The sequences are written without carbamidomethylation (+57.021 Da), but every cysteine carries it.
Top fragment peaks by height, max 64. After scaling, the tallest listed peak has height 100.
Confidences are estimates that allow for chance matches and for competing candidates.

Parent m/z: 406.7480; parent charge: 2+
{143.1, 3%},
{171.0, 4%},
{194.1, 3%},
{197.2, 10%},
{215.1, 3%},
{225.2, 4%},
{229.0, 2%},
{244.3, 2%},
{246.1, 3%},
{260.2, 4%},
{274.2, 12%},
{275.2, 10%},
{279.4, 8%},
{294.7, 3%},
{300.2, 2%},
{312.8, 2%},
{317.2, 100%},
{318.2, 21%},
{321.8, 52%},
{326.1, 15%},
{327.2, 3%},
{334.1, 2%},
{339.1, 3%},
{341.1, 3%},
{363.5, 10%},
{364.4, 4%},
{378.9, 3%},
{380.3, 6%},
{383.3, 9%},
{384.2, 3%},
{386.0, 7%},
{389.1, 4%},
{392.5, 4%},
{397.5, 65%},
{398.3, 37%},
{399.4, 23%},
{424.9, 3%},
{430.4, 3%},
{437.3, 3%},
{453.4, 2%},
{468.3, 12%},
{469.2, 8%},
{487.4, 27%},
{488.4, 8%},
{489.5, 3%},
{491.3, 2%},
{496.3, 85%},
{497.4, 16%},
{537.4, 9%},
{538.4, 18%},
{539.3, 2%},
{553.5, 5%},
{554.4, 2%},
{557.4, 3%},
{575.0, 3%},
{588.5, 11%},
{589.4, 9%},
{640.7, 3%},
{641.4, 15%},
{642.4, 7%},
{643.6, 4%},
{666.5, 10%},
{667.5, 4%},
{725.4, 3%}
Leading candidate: GLPVEGLK (fair, 70%)
Neutral mass: 811.481 Da
Fragment matches:
317.2: y3
496.3: b5
397.5: precursor-H2O²⁺
321.8: y6²⁺
497.4: b5+i
468.3: a5
666.5: b7
553.5: b6
667.5: b7+i
260.2: y2
171.0: b2
143.1: a2
554.4: b6+i
300.2: y3-NH3

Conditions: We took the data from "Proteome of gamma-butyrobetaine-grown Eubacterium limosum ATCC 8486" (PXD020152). Species sampled: Eubacterium limosum. Protein digestion was performed with trypsin. Instrument = Orbitrap Fusion. The fragment scans are low resolution (about ±0.5 m/z).